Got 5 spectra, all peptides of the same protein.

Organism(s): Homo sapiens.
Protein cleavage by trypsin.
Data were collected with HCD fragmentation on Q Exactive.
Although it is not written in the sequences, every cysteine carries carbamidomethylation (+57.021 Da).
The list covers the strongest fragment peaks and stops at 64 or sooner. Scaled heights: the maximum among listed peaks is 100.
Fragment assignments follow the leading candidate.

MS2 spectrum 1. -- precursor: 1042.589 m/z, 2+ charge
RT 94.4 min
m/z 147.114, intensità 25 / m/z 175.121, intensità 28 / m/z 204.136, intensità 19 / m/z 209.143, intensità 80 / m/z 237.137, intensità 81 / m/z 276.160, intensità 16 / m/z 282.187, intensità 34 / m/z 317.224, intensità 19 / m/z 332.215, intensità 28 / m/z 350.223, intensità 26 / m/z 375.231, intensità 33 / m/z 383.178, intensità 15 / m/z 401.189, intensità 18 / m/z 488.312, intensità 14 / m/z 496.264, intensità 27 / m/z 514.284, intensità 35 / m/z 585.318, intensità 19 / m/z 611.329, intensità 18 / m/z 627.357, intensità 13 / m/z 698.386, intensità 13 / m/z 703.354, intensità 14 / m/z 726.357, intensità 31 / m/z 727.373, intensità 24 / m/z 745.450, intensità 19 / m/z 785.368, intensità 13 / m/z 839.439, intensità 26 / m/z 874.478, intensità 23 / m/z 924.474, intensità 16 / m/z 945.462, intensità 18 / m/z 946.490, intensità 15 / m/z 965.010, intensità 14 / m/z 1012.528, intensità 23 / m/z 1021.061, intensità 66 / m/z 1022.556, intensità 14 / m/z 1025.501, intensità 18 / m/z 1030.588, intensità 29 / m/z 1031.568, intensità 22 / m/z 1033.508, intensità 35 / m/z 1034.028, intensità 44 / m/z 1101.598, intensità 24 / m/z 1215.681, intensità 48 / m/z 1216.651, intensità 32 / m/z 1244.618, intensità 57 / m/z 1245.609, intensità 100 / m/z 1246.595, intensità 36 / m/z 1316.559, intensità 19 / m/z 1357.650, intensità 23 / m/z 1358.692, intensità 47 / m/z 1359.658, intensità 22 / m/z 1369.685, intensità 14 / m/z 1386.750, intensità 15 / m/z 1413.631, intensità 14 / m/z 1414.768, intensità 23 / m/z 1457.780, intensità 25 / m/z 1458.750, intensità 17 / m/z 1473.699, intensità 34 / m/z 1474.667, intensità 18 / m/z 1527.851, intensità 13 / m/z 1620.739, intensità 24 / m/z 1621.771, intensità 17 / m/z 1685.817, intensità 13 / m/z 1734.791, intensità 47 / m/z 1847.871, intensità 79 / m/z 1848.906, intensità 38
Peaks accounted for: 147.114 = y1, 276.160 = y2, 375.231 = y3, 488.312 = y4, 745.450 = y7, 874.478 = y8, 1030.588 = y10, 1101.598 = y11, 1215.681 = y12, 1386.750 = y13, 1457.780 = y14, 282.187 = b3, 627.357 = b6, 698.386 = b7, 496.264 = b5-18
Interpretation: IPAMTIAK(+43.01)NAGVEGSLIVEK (0.90)

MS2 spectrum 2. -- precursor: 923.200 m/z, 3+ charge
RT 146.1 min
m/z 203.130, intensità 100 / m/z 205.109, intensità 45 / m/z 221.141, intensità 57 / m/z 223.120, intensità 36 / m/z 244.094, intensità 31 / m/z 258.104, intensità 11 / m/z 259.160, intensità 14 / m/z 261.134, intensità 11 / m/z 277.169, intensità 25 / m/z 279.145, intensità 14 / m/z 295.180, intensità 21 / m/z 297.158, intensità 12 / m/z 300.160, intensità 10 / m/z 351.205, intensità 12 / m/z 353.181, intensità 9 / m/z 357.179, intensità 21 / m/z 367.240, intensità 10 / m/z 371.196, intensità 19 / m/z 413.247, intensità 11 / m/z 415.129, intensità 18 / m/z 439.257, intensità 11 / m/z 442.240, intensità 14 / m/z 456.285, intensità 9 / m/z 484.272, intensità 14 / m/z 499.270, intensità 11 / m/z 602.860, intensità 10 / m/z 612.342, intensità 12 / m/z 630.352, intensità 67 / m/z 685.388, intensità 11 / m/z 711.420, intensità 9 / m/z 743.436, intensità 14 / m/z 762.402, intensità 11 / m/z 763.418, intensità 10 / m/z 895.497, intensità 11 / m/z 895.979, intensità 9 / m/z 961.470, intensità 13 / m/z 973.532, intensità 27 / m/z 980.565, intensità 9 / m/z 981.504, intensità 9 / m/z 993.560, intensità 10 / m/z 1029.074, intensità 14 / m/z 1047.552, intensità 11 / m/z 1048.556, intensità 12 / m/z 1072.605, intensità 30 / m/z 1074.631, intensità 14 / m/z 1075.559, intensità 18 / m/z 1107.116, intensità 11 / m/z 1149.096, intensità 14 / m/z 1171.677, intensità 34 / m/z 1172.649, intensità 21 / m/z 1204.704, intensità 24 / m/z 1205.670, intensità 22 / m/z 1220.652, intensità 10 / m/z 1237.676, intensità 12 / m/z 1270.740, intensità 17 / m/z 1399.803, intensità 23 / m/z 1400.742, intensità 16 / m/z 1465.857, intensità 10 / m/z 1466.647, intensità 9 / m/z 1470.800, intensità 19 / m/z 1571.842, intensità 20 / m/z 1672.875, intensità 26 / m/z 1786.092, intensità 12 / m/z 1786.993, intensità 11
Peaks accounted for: 630.352 = y5, 743.436 = y6, 973.532 = y8, 1072.605 = y9, 1171.677 = y10, 1270.740 = y11, 1399.803 = y12, 1470.800 = y13, 1571.842 = y14, 1672.875 = y15, 993.560 = y18(2+), 1029.074 = y19(2+), 1107.116 = y21(2+), 413.247 = b4, 484.272 = b5, 612.342 = b7, 711.420 = b8, 1237.676 = b25-18(2+), 456.285 = a5, 300.160 = LDA internal, 371.196 = LDAA internal
Interpretation: ALLDAAGVASLLTTAEVVVTEIPKEEK (0.99)

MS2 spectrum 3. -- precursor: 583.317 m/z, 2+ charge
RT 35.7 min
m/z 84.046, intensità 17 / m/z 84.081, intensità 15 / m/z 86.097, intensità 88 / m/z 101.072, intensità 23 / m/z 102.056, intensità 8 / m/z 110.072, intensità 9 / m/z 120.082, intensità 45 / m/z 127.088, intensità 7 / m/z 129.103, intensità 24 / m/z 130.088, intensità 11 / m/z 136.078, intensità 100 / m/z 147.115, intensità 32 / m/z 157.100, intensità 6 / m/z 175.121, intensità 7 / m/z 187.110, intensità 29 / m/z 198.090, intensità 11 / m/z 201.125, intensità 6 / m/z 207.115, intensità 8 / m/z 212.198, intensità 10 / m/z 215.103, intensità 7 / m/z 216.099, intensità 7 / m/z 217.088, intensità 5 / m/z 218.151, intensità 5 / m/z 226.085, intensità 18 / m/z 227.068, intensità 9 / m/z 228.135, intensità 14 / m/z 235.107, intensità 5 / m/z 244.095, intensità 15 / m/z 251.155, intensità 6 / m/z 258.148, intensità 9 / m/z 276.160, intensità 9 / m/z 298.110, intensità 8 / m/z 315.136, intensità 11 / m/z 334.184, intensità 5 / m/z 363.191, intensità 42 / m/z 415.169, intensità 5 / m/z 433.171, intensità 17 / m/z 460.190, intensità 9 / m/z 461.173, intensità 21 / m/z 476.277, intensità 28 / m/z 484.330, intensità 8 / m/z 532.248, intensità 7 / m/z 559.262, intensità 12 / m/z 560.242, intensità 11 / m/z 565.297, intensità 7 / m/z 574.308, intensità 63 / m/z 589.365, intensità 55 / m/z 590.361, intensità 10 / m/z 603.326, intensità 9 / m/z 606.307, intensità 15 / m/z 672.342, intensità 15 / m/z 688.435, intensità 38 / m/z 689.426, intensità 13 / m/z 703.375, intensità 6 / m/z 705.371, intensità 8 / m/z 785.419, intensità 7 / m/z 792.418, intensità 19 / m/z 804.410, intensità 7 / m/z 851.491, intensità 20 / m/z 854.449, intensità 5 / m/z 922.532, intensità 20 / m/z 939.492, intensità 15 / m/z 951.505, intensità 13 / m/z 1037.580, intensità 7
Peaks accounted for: 147.115 = y1, 276.160 = y2, 363.191 = y3, 476.277 = y4, 589.365 = y5, 688.435 = y6, 851.491 = y7, 922.532 = y8, 1037.580 = y9, 244.095 = b2, 315.136 = b3, 129.103 = y1-18, 130.088 = y1-17, 258.148 = y2-18, 226.085 = b2-18, 227.068 = b2-17, 298.110 = b3-17, 460.190 = b4-18, 461.173 = b4-17, 559.262 = b5-18, 560.242 = b5-17, 672.342 = b6-18, 785.419 = b7-18, 101.072 = a1, 216.099 = a2, 574.308 = p-18(2+), 201.125 = LS internal, 84.046 = E-18 immonium, 84.081 = K-17 immonium, 86.097 = L/I immonium, 102.056 = E immonium, 136.078 = Y immonium
Interpretation: QDAYVLLSEK (0.99)

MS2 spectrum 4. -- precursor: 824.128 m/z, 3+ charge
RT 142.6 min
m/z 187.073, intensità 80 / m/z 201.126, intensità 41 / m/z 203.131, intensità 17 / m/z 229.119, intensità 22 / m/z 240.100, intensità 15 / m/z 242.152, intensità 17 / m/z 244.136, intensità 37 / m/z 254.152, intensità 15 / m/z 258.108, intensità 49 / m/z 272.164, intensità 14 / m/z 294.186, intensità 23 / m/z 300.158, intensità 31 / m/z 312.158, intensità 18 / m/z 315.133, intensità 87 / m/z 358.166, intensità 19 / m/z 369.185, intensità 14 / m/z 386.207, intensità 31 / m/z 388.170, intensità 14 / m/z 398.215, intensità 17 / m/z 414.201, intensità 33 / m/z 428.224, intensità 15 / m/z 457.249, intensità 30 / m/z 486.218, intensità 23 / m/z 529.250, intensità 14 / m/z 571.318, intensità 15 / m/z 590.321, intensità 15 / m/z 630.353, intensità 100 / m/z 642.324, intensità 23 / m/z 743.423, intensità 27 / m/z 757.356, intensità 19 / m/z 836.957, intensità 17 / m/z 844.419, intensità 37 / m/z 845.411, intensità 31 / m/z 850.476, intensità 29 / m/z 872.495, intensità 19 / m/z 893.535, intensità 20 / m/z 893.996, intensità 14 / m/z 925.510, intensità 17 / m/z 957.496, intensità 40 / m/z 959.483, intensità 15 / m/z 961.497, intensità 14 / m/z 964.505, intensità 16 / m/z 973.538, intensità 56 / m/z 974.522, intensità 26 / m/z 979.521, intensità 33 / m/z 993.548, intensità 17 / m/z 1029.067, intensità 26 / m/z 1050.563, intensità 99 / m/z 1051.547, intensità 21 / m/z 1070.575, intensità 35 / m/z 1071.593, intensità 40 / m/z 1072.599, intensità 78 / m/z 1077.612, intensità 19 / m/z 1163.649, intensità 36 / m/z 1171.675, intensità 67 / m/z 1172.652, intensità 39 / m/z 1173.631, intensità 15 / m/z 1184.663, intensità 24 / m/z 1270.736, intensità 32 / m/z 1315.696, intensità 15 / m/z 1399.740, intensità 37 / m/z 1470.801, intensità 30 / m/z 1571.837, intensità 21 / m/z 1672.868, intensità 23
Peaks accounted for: 630.353 = y5, 743.423 = y6, 973.538 = y8, 1072.599 = y9, 1171.675 = y10, 1270.736 = y11, 1470.801 = y13, 1571.837 = y14, 1672.868 = y15, 836.957 = y15(2+), 993.548 = y18(2+), 1029.067 = y19(2+), 187.073 = b2, 258.108 = b3, 315.133 = b4, 414.201 = b5, 388.170 = y3-17, 428.224 = y7-17(2+), 240.100 = b3-18, 386.207 = a5, 201.126 = SL internal, 229.119 = EV internal, 254.152 = ASL-18 internal, 272.164 = ASL internal, 300.158 = AEV internal
Interpretation: DAAGVASLLTTAEVVVTEIPKEEK (0.99)

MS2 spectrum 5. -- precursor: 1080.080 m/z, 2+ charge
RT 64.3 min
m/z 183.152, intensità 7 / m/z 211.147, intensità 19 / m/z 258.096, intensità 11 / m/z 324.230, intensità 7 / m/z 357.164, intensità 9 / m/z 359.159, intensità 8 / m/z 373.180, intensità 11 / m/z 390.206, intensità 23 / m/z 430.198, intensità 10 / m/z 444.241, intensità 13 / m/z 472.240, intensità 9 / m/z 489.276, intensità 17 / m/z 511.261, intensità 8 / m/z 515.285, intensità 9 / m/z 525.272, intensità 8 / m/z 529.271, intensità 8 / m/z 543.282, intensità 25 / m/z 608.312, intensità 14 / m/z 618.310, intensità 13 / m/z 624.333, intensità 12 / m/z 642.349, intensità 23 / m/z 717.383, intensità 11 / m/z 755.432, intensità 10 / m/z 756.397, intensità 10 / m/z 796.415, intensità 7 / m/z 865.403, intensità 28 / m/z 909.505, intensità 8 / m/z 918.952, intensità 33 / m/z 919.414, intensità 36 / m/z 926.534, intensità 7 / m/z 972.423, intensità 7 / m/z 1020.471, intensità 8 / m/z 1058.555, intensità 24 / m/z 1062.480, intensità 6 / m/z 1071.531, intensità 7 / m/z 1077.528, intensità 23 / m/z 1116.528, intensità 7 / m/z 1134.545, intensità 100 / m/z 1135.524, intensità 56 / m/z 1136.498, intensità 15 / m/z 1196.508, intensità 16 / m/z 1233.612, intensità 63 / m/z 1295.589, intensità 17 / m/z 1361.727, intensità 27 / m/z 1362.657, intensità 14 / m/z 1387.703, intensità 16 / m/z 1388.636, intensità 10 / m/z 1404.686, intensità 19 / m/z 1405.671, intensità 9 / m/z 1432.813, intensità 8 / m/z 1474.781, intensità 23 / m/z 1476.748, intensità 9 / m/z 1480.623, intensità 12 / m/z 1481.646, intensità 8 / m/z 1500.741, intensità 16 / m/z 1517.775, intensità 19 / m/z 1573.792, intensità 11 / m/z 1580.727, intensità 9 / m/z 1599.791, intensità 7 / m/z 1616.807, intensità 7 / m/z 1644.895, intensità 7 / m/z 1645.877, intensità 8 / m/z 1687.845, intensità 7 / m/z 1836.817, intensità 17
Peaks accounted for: 390.206 = y3, 489.276 = y4, 618.310 = y5, 717.383 = y6, 1020.471 = y9, 1134.545 = y11, 1233.612 = y12, 1404.686 = y13, 1517.775 = y14, 472.240 = b5, 543.282 = b6, 642.349 = b7, 755.432 = b8, 926.534 = b9, 1116.528 = y11-18, 1500.741 = y14-17, 1599.791 = y15-17, 525.272 = b6-18, 624.333 = b7-18, 909.505 = b9-17, 515.285 = a6, 1071.531 = p-17(2+), 359.159 = SDGV internal
Interpretation: LSDGVAVLK(+43.01)VGGTSDVEVNEK (0.90)

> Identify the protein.
60 kDa heat shock protein, mitochondrial (HSPD1, P10809).

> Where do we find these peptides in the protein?
QDAYVLLSEK (240-249), LSDGVAVLKVGGTSDVEVNEK (397-417), IPAMTIAKNAGVEGSLIVEK (474-493), ALLDAAGVASLLTTAEVVVTEIPKEEK (528-554), DAAGVASLLTTAEVVVTEIPKEEK (531-554).

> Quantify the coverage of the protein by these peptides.
78 out of 573 residues (14%).